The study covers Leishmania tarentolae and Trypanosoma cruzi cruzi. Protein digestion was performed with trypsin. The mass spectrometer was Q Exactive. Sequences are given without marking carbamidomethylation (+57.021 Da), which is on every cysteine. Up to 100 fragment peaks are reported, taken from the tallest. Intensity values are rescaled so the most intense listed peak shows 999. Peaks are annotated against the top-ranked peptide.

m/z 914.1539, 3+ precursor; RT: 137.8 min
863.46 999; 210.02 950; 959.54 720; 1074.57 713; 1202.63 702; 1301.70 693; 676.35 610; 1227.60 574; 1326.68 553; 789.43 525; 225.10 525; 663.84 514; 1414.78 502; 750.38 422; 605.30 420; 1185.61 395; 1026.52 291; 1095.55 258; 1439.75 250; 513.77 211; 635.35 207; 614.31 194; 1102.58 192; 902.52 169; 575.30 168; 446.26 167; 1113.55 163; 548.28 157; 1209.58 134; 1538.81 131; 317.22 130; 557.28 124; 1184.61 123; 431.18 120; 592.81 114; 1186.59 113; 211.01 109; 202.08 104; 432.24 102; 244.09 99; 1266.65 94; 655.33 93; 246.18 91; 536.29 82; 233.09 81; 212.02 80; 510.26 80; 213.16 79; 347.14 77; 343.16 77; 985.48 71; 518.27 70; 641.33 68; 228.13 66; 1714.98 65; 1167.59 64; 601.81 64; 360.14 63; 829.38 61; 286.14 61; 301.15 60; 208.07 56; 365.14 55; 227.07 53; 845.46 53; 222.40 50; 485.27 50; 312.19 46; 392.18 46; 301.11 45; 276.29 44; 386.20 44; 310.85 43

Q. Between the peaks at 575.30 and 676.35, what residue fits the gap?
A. Gap of 101.05 observed, consistent with residue mass 101.05 for threonine (T).

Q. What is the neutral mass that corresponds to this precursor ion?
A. 2739.440 Da, i.e. (m/z − 1.00728) × 3.

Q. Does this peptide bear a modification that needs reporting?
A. The answer is no.

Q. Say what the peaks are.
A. int. SN 202.08 | int. LV 213.16 | b2 225.10 | int. VQ 228.13 | int. QD 244.09 | y2 246.18 | int. DGL 286.14 | int. QDG 301.11 | int. SNV 301.15 | int. PTL 312.19 | y3 317.22 | int. VQD 343.16 | int. YSN-H2O 347.14 | int. TEE 360.14 | int. YSN 365.14 | int. DIY 392.18 | int. TEEA 431.18 | b8 2+ 432.24 | y4 446.26 | b9 2+ 513.77 | b5-H2O 518.27 | b5 536.29 | b10-H2O 2+ 548.28 | b10 2+ 557.28 | y5 575.30 | y11-H2O 2+ 592.81 | y11 2+ 601.81 | b11-H2O 2+ 605.30 | b11 2+ 614.31 | b6 635.35 | b12-NH3 2+ 655.33 | b12 2+ 663.84 | y6 676.35 | b7 750.38 | y7 789.43 | b8-H2O 845.46 | b8 863.46 | y8 902.52 | y9 959.54 | b9 1026.52 | y10 1074.57 | b10-H2O 1095.55 | b10 1113.55 | y11-H2O 1184.61 | y11-NH3 1185.61 | y11 1202.63 | b11-H2O 1209.58 | b11 1227.60 | y12 1301.70 | b12 1326.68 | y13 1414.78 | b13 1439.75 | b14 1538.81

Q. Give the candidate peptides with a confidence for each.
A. SHPTLVDIYSNVLVQDGLITEEAVK
Confidence: 99%

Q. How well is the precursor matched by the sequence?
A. Error in ppm: +2.5 (calculated m/z 914.1516).